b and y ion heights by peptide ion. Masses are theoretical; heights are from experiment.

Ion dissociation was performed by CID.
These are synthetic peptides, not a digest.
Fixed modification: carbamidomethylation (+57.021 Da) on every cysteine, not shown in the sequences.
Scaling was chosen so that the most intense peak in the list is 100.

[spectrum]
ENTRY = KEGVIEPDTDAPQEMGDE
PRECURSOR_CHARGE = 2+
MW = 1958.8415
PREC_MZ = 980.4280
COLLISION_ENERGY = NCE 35
m/e	Int. (%)	assignment
414.235	3	b4
451.149	8	y4
527.319	27	b5
542.761	4	b10^2+
580.192	6	y5
626.806	1	b12^2+
656.361	85	b6
690.836	3	b13^2+
708.250	5	y6
755.357	11	b14^2+
805.303	81	y7
820.877	34	b15^2+
849.388	7	b16^2+
868.441	14	b8
876.340	34	y8
906.901	88	b17^2+
969.489	3	b9
1084.516	29	b10
1092.415	10	y10
1155.553	74	b11
1207.442	2	y11
1252.606	3	b12
1304.495	100	y12
1380.664	12	b13
1433.537	19	y13
1509.707	16	b14
1546.621	6	y14
1640.747	4	b15
1702.711	1	y16

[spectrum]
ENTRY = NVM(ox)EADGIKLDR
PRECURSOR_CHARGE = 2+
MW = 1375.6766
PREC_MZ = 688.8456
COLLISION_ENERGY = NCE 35
m/e	Int. (%)	assignment
290.146	8	y2
361.154	12	b3
403.230	19	y3
490.197	12	b4
531.325	38	y4
544.276	4	b10^2+
561.234	12	b5
582.290	92	y10^2+
601.790	4	b11^2+
631.824	12	y11^2+
644.409	12	y5
676.261	27	b6
701.430	100	y6
816.457	31	y7
846.366	15	b8
887.495	35	y8
1016.537	35	y9
1087.545	8	b10
1163.573	27	y10
1202.572	27	b11

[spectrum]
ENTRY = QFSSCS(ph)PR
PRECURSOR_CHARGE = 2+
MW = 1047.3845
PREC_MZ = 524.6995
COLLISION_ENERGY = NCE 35
m/e	Int. (%)	assignment
175.119	23	y1
272.172	73	y2
276.134	26	b2
300.104	8	y4^2+
343.620	24	y5^2+
363.166	7	b3
387.136	74	y6^2+
439.170	100	y3
450.198	26	b4
460.670	11	y7^2+
599.201	55	y4
610.229	7	b5
686.233	58	y5
773.265	56	y6
777.227	7	b6
874.280	9	b7
920.333	6	y7

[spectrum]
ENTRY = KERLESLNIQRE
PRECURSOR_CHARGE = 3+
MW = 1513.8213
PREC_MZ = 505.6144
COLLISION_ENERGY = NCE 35
m/e	Int. (%)	assignment
273.156	3	y4^2+
304.162	8	y2
328.690	5	b5^2+
330.177	4	y5^2+
372.206	3	b6^2+
386.719	2	y6^2+
414.246	21	b3
428.748	31	b7^2+
432.220	52	y3
485.769	13	b8^2+
494.757	100	y8^2+
527.330	2	b4
542.311	9	b9^2+
545.304	42	y4
606.341	4	b10^2+
629.349	8	y10^2+
656.373	5	b5
659.347	57	y5
684.391	5	b11^2+
693.870	32	y11^2+
743.405	2	b6
772.431	3	y6
856.489	6	b7
859.463	5	y7
970.532	3	b8

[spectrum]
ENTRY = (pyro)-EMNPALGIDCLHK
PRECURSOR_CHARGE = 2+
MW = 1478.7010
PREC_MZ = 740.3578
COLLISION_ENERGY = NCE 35
m/e	Int. (%)	assignment
284.172	3	y2
357.123	20	b3
397.256	1	y3
454.175	33	b4
478.255	2	y8^2+
525.213	47	b5
557.286	12	y4
562.300	38	y10^2+
619.322	5	y11^2+
638.297	12	b6
672.313	25	y5
695.318	15	b7
785.397	10	y6
808.402	4	b8
842.419	100	y7
955.503	29	y8
1026.540	4	y9
1123.593	5	y10
1333.603	7	b12

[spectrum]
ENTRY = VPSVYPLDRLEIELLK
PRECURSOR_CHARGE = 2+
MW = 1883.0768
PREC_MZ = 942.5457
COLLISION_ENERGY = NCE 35
m/e	Int. (%)	assignment
284.160	6	b3
373.281	18	y3
383.229	9	b4
502.324	18	y4
507.321	1	y8^2+
514.282	1	b9^2+
546.292	21	b5
615.408	29	y5
621.377	5	y10^2+
635.346	11	b11^2+
643.345	4	b6
669.903	21	y11^2+
691.888	9	b12^2+
744.450	5	y6
751.435	16	y12^2+
756.429	84	b7
800.969	17	y13^2+
812.951	61	b14^2+
844.485	65	y14^2+
857.534	6	y7
869.493	27	b15^2+
871.456	47	b8
893.011	89	y15^2+
1013.635	91	y8
1027.557	5	b9
1128.662	7	y9
1140.641	8	b10
1241.746	8	y10
1269.684	46	b11
1338.799	100	y11
1382.768	31	b12
1501.862	29	y12
1511.810	41	b13
1600.931	3	y13
1624.895	40	b14
1687.963	10	y14
1737.979	27	b15

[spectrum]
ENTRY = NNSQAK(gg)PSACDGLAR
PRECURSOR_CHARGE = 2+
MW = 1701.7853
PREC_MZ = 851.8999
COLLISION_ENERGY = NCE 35
m/e	Int. (%)	assignment
416.262	6	y4
444.184	2	b4
515.221	7	b5
531.289	2	y5
594.793	2	y10^2+
630.312	2	y11^2+
691.319	3	y6
694.341	1	y12^2+
729.326	1	b13^2+
737.857	8	y13^2+
757.359	32	b6
762.356	4	y7
794.878	12	y14^2+
946.441	100	y9
1012.481	2	b9
1188.579	11	y10
1259.616	6	y11
1287.538	2	b11
1387.675	2	y12
1457.644	1	b13

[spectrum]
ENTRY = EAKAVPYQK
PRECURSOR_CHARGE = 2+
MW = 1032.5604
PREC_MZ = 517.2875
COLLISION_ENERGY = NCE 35
m/e	Int. (%)	assignment
147.113	1	y1
201.087	4	b2
275.171	5	y2
298.674	1	b6^2+
329.182	2	b3
380.205	3	b7^2+
400.219	6	b4
417.248	29	y7^2+
438.235	4	y3
444.235	4	b8^2+
452.766	61	y8^2+
499.287	41	b5
535.287	100	y4
634.356	23	y5
705.393	34	y6
759.404	4	b7
833.488	2	y7
887.462	9	b8
904.525	6	y8

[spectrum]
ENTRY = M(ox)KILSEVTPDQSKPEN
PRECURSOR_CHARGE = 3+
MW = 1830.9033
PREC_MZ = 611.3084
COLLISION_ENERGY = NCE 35
m/e	Int. (%)	assignment
244.129	1	y4^2+
276.138	1	b2
351.674	5	y6^2+
359.156	12	y3
359.694	2	b6^2+
389.222	1	b3
409.188	1	y7^2+
457.714	100	y8^2+
459.752	15	b8^2+
487.251	9	y4
502.306	3	b4
508.238	5	y9^2+
557.772	9	y10^2+
565.792	31	b10^2+
574.283	19	y5
589.338	20	b5
622.294	5	y11^2+
629.821	6	b11^2+
665.810	2	y12^2+
673.337	4	b12^2+
702.342	30	y6
718.380	4	b6
722.352	2	y13^2+
737.385	7	b13^2+
778.894	2	y14^2+
785.911	8	b14^2+
817.369	21	y7
842.941	8	y15^2+
850.432	14	b15^2+
914.421	16	y8
918.496	44	b8
1114.537	1	y10
1130.576	2	b10

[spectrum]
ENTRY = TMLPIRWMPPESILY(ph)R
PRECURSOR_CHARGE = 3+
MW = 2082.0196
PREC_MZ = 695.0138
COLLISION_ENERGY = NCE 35
m/e	Int. (%)	assignment
233.095	8	b2
346.180	4	b3
418.149	3	y2
479.226	2	y7^2+
515.272	15	b8^2+
527.752	100	y8^2+
531.233	7	y3
556.316	3	b5
563.799	8	b9^2+
612.325	2	b10^2+
644.317	2	y4
676.846	13	b11^2+
686.312	11	y10^2+
720.362	3	b12^2+
731.349	3	y5
764.363	3	y11^2+
776.904	3	b13^2+
820.905	3	y12^2+
833.446	1	b14^2+
860.391	1	y6
869.431	62	y13^2+
898.497	2	b7
925.973	39	y14^2+
954.961	2	b15^2+
957.444	8	y7
1029.537	26	b8
1054.497	20	y8

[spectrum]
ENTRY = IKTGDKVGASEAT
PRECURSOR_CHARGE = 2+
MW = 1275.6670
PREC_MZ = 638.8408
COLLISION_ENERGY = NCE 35
m/e	Int. (%)	assignment
191.103	1	y2
242.186	27	b2
320.145	2	y3
343.234	4	b3
371.727	2	b7^2+
381.703	2	y8^2+
400.255	1	b4
467.727	2	y10^2+
479.272	3	b10^2+
515.282	20	b5
535.236	17	y6
543.793	24	b11^2+
579.312	94	b12^2+
582.299	40	y12^2+
643.377	2	b6
742.446	13	b7
762.399	22	y8
799.467	1	b8
870.504	14	b9
877.426	7	y9
934.448	12	y10
957.536	6	b10
1035.495	100	y11
1086.579	7	b11

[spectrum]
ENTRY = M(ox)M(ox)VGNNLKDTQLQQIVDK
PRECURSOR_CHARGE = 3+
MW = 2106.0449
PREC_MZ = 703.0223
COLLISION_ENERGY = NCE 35
m/e	Int. (%)	assignment
237.650	2	y4^2+
262.140	21	y2
295.078	19	b2
301.679	3	y5^2+
361.208	28	y3
365.708	4	y6^2+
394.146	16	b3
422.250	4	y7^2+
451.168	9	b4
460.720	7	b8^2+
474.292	23	y4
486.280	7	y8^2+
518.234	15	b9^2+
536.803	18	y9^2+
565.211	20	b5
568.757	9	b10^2+
594.317	9	y10^2+
602.351	40	y5
632.787	21	b11^2+
658.364	21	y11^2+
679.254	22	b6
689.329	16	b12^2+
730.409	56	y6
753.358	14	b13^2+
771.928	16	y13^2+
792.338	10	b7
817.387	20	b14^2+
828.949	16	y14^2+
843.493	78	y7
857.460	100	y15^2+
873.929	13	b15^2+
906.994	67	y16^2+
920.433	13	b8
923.464	21	b16^2+
971.552	28	y8
980.977	22	b17^2+
1035.460	10	b9
1072.600	22	y9
1136.507	6	b10
1187.627	22	y10
1264.566	2	b11
1377.650	2	b12

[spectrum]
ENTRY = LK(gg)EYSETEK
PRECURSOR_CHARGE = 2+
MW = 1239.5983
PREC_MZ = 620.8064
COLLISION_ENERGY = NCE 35
m/e	Int. (%)	assignment
276.155	2	y2
356.229	15	b2
377.203	6	y3
485.272	15	b3
506.246	4	y4
564.264	52	y8^2+
593.278	22	y5
648.335	8	b4
735.367	3	b5
756.341	31	y6
864.410	5	b6
885.384	100	y7
965.457	3	b7
1094.500	6	b8
1127.521	1	y8